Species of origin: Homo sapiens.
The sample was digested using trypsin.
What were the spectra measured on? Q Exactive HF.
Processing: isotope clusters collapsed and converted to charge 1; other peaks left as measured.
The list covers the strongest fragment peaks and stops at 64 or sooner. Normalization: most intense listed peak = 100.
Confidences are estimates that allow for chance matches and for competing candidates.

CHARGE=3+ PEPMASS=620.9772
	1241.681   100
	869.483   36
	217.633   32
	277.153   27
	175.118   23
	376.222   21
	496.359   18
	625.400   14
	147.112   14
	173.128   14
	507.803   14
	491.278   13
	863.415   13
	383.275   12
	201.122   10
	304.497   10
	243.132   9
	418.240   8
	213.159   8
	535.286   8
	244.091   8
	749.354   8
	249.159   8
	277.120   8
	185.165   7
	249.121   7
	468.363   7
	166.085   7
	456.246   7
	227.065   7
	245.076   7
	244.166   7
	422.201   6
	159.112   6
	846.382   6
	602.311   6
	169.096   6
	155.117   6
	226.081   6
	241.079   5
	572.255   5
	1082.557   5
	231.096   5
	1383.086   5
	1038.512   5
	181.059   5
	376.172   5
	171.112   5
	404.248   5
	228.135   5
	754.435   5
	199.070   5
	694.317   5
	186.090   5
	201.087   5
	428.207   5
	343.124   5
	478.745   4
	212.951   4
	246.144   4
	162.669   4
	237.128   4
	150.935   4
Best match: RLLLEEDENEESGSIK
Probability: 0.99
Other candidates: -
PTMs: none; Chemical formula: C77H129N21O32; Precursor error: -0.8 ppm; Explained intensity: 19%; Bonds covered: 9 of 15; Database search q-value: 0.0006; Neutral mass: 1859.910 Da
Peaks accounted for: 147.112 = y1; 404.248 = y4; 491.278 = y5; 246.144 = y5^2; 749.354 = y7; 863.415 = y8; 383.275 = b3; 496.359 = b4; 625.400 = b5; 754.435 = b6; 602.311 = y6-18; 846.382 = y8-17; 468.363 = a4